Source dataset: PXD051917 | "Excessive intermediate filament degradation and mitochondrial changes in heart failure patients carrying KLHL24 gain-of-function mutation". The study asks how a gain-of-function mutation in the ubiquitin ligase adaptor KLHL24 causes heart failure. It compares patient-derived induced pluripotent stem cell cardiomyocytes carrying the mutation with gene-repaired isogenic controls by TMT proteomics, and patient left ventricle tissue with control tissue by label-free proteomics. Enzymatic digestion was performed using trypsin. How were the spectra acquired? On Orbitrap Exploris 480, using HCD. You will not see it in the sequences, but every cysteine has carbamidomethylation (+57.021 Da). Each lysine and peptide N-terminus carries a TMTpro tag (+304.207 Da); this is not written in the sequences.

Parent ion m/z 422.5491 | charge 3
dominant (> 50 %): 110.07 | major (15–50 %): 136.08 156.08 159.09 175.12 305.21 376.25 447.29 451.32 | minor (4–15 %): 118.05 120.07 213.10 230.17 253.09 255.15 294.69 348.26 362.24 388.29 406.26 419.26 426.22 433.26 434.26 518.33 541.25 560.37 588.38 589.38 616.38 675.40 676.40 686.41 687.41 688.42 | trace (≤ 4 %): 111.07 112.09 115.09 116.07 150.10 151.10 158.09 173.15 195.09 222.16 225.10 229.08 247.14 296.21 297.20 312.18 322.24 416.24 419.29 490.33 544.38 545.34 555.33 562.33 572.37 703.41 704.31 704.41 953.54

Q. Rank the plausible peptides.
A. AWYDNHR
Probability: 99%

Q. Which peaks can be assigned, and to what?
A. immonium H = 110.07; b1+ = 376.25; intact tag = 305.21; immonium Y = 136.08; y1+ = 175.12; immonium W = 159.09; a1+ = 348.26; y4+ = 541.25; y3+ = 426.22; immonium R-NH3 = 112.09; y1-NH3+ = 158.09; y5+ = 704.31; b2+ = 562.33; y2+ = 312.18

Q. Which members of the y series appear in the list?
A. y1, y2, y3, y4 and y5.